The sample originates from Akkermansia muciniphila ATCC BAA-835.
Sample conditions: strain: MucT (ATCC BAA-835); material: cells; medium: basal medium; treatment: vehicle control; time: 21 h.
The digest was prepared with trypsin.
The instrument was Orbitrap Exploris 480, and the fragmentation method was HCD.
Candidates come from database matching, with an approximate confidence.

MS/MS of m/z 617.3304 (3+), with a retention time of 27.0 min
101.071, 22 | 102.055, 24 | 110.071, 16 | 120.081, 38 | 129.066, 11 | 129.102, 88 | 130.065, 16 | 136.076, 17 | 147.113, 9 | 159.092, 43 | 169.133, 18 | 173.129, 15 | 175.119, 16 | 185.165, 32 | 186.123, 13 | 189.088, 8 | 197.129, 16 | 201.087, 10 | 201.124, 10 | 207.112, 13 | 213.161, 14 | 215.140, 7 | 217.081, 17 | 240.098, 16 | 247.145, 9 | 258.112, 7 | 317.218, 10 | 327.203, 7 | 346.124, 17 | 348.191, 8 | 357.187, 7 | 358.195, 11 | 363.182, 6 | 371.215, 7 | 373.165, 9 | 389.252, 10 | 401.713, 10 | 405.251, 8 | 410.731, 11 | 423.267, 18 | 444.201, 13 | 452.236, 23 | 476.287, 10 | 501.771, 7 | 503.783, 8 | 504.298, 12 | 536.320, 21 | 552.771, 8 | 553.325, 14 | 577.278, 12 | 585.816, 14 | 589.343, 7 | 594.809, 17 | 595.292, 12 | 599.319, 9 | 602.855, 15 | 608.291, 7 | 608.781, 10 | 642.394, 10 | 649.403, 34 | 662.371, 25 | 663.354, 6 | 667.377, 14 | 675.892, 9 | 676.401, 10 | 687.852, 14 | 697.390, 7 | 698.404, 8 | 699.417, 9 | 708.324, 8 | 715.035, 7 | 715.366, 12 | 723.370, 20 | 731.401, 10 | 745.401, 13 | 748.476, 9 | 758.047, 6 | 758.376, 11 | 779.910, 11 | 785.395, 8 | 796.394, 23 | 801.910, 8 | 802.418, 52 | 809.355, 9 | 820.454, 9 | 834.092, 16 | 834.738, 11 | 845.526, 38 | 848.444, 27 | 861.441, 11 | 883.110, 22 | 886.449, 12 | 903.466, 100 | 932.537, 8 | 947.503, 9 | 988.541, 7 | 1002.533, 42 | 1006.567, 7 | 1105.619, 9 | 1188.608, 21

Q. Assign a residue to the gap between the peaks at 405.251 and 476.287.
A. Subtraction gives 71.036, which matches the residue mass of alanine (A) (71.037).

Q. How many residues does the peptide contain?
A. 15 residues in total.

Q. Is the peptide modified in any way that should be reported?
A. The answer is no.

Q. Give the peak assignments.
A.
- 903.466: y8
- 802.418: y7
- 159.092: Imm-W
- 1002.533: y9
- 848.444: b6
- 662.371: b5
- 102.055: Imm-E
- 452.236: y8++
- 101.071: Imm-Q
- 1188.608: y10
- 723.370: y12++
- 594.809: y10++
- 136.076: Imm-Y
- 175.119: y1
- 687.852: y11++
- 444.201: AWW internal
- 745.401: y6
- 779.910: y13++
- 861.441: y14++
- 476.287: b4
- 401.713: y7++
- 820.454: a6
- 785.395: y7-NH3
- 405.251: b3
- 348.191: YIA internal
- 501.771: y9++

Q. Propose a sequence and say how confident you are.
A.
  KYIAWWVTGENQKAR, 99%

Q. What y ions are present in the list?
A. y1, y6, y7, y8, y9, y10, y11, y12, y13 and y14.

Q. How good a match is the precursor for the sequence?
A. The deviation from the calculated m/z of 617.3284 is +3.2 ppm.